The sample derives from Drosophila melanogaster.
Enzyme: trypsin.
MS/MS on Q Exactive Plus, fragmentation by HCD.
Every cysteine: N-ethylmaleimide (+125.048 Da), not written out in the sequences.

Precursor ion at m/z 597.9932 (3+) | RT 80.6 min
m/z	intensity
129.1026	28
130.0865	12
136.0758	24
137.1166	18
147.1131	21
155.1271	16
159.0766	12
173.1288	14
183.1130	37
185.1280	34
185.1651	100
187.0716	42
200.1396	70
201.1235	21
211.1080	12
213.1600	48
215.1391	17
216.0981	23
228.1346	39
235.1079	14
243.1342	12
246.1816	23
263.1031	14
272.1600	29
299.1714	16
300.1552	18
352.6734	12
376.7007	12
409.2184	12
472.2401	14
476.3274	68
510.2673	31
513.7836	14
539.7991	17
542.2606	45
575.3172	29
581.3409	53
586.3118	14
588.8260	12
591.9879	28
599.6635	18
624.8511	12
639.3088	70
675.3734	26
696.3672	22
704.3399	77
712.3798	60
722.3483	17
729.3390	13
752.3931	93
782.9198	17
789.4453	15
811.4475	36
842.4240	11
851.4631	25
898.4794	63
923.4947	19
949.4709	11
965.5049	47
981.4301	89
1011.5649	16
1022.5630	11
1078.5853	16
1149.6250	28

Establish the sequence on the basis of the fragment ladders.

Precursor at m/z 597.9932 and 3+, hence neutral mass 1790.958 Da.

The y ladder begins at 19.018 (water plus a proton) and is read from the C-terminus:
y1 185.1280: +166.1102 = R(+10.01)
y2 272.1600: +87.0320 = S
y3 409.2184: +137.0584 = H
y4 510.2673: +101.0489 = T
y5 639.3088: +129.0415 = E
y6 752.3931: +113.0843 = L/I
y7 851.4631: +99.0700 = V
y8 965.5049: +114.0418 = N
y9 1078.5853: +113.0804 = L/I
y10 1149.6250: +71.0397 = A
Difference between MH+ and the last y ion: 642.34 = residues left unassigned

Putting the steps together: [gap 642.34]ALNVLETHSR(+10). This is not a full sequence. L is written for L/I.

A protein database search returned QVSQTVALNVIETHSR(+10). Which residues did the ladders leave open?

- QVSQTV: calculated 642.334, observed 642.34
The whole peptide comes to 1790.951 Da, against 1790.958 measured.

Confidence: 99%
Fragment assignments: 185.1280 = y1; 200.1396 = a2; 211.1080 = b2-NH3; 228.1346 = b2; 272.1600 = y2; 299.1714 = internal ALN; 376.7007 = y6++; 409.2184 = y3; 510.2673 = y4; 539.7991 = y9++; 575.3172 = y10++; 591.9879 = prec-H2O+++; 624.8511 = y11++; 639.3088 = y5; 675.3734 = y12++; 696.3672 = b7-H2O; 752.3931 = y6; 782.9198 = y14++; 851.4631 = y7; 923.4947 = b9-H2O; 965.5049 = y8; 1022.5630 = b10-H2O; 1078.5853 = y9; 1149.6250 = y10